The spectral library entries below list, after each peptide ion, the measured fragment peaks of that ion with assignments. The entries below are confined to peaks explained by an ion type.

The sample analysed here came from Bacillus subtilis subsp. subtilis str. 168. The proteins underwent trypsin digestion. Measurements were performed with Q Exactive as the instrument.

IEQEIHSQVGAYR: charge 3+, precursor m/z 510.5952
* mz 101.071 intensity 58 [immonium Q]
* mz 102.055 intensity 19 [immonium E]
* mz 110.072 intensity 73 [immonium H]
* mz 175.119 intensity 28 [y1]
* mz 215.139 intensity 100 [a2]
* mz 243.133 intensity 41 [b2]
* mz 321.156 intensity 9 [y2-NH3]
* mz 338.180 intensity 9 [y2]
* mz 459.233 intensity 8 [y8 2+]
* mz 466.240 intensity 32 [y4]
* mz 565.308 intensity 21 [y5]
* mz 693.364 intensity 16 [y6]
* mz 780.396 intensity 88 [y7]
* mz 917.461 intensity 62 [y8]
* mz 1030.537 intensity 8 [y9]
Chance of being right: 0.99

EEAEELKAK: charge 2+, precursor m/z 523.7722
* mz 102.055 intensity 1 [a1]
* mz 129.102 intensity 100 [y1-H2O]
* mz 130.086 intensity 7 [y1-NH3]
* mz 147.113 intensity 12 [y1]
* mz 200.139 intensity 14 [y2-H2O]
* mz 241.082 intensity 1 [b2-H2O]
* mz 259.093 intensity 4 [b2]
* mz 312.119 intensity 3 [b3-H2O]
* mz 330.130 intensity 6 [b3]
* mz 441.161 intensity 3 [b4-H2O]
* mz 459.172 intensity 3 [b4]
* mz 570.199 intensity 1 [b5-H2O]
* mz 588.212 intensity 3 [b5]
* mz 701.294 intensity 1 [b6]
* mz 829.394 intensity 7 [b7]
* mz 900.436 intensity 1 [b8]
* mz 1046.538 intensity 13 [parent]
Chance of being right: 0.99